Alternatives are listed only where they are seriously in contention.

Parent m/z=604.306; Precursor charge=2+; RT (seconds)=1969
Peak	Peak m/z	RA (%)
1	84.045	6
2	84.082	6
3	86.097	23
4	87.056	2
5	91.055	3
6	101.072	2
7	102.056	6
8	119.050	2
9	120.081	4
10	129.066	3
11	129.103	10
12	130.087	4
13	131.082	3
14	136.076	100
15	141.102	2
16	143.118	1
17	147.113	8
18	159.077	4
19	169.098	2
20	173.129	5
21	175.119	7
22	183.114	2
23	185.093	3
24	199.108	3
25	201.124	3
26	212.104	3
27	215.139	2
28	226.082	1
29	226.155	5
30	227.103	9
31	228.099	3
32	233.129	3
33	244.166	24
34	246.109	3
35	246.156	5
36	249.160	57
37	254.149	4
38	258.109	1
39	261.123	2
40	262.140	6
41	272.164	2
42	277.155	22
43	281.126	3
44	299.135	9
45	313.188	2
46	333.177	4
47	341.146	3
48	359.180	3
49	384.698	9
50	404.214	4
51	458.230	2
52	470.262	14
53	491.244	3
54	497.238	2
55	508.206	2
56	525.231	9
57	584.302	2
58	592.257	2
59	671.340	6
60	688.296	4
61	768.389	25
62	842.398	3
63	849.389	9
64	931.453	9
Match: YLYPSNPEPK [very high]
PTMs: none
Observed mass: 1206.597 Da
Fragment assignments: 136.08 [Y immonium], 249.16 [a2+], 768.39 [y7+], 244.17 [y2+], 86.10 [L/I immonium], 277.16 [b2+], 470.26 [y4+], 129.10 [y1-H2O+], 384.70 [y7++], 931.45 [y8+], 525.23 [int PSNPE], 299.14 [int PSN], 227.10 [int PE], 147.11 [y1+], 84.05 [E-H2O immonium], 102.06 [E immonium], 84.08 [K-NH3 immonium], 671.34 [y6+], 226.16 [y2-H2O+], 130.09 [y1-NH3+], 212.10 [int NP], 341.15 [int NPE], 199.11 [int PE-CO], 281.13 [int PSN-H2O], 233.13 [int YP-CO], 185.09 [int PS], 584.30 [y5+], 87.06 [N immonium], 261.12 [int YP]

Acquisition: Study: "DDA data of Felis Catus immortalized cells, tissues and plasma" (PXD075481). The sample was sourced from Felis catus. Tissue homogenized in 8 M urea, reduced (TCEP), alkylated (iodoacetamide), trypsin digested, C18 cleaned; nanoLC DDA on Q Exactive HF, mostly 4 h gradients, three replicate runs per tissue. Conditions of this sample: material: brain tissue; health: healthy. Enzymatic digestion was performed using trypsin. Mass spectrometer: Q Exactive HF. Fragmentation method: HCD.